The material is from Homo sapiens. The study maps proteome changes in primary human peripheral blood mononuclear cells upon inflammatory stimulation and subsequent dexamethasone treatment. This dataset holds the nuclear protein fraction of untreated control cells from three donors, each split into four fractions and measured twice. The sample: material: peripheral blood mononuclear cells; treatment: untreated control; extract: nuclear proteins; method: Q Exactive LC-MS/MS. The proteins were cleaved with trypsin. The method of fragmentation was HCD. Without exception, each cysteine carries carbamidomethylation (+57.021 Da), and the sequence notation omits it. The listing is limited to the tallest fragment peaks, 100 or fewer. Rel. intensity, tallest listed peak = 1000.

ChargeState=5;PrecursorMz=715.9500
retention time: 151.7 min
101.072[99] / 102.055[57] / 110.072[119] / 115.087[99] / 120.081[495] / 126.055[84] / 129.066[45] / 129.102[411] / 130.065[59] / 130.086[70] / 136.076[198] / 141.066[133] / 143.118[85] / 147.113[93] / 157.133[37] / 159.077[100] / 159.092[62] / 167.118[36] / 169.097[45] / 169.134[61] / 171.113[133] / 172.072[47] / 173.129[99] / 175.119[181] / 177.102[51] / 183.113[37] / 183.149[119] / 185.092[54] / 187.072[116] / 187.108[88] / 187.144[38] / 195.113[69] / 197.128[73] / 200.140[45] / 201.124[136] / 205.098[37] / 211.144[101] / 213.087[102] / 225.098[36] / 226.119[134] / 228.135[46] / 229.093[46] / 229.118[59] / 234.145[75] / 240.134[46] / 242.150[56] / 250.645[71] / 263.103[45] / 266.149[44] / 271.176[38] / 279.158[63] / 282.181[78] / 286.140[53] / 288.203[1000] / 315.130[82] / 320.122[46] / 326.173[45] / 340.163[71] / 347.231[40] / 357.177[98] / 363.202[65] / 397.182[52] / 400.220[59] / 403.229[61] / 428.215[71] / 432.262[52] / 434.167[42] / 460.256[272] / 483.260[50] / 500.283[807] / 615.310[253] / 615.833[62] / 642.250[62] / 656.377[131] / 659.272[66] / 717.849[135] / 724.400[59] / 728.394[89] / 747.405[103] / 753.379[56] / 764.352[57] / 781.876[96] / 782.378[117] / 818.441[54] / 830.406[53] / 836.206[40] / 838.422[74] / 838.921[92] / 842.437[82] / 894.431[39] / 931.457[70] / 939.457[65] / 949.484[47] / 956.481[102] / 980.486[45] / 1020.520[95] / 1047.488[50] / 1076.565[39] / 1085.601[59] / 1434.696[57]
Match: ADIGAPSGFKHVSHVGWDPQNGFDVNNLDPDLR with an M+1 precursor
Chance of being right: 0.85
Modified residues: none; Molecular formula: C158H232N46O50; Share of listed intensity explained: 46%; Backbone bonds with an ion: 12 of 32; Protein: Actin nucleation-promoting factor WAS (WAS, P42768); Protein positions: 236-268; Organism: Homo sapiens; Precursor neutral mass: 3574.714 Da (M+1 peak)
Peak labels: 288.203 (y2); 500.283 (y4); 120.081 (imm. F); 615.310 (y5); 175.119 (y1); 226.119 (GAP internal); 110.072 (imm. H); 187.072 (b2); 956.481 (y8); 159.077 (a2); 101.072 (imm. Q); 357.177 (b4); 728.394 (y6); 842.437 (y7); 340.163 (PQN internal); 250.645 (y4^2+); 428.215 (b5); 931.457 (b18^2+); 939.457 (y8-NH3); 159.092 (imm. W); 403.229 (y3); 400.220 (a5); 242.150 (IGA internal); 286.140 (DIG internal); 397.182 (PQNG internal); 483.260 (y4-NH3); 320.122 (GFD internal); 326.173 (LDP internal); 434.167 (NGFD internal); 894.431 (precursor^4+); 271.176 (y2-NH3)